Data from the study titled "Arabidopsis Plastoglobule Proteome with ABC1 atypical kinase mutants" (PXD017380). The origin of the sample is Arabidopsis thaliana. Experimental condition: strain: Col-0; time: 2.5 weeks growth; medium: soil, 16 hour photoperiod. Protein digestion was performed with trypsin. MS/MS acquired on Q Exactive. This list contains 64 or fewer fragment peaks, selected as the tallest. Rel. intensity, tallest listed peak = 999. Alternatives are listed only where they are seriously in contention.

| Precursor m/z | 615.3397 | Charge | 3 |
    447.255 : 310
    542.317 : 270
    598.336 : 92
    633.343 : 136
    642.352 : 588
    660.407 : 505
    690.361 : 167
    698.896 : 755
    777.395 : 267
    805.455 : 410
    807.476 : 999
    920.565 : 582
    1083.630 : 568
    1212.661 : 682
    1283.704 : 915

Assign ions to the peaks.
660.407  y6
807.476  y7 +F
920.565  y8 +L
1083.630  y9 +Y
542.317  y9 2+
1212.661  y10 +E
1283.704  y11 +A
642.352  y11 2+
698.896  y12 2+ +L
805.455  y14 2+ +NV
633.343  y11-H2O 2+

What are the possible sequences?
SFNVLAEYLFGKNTIK [0.99]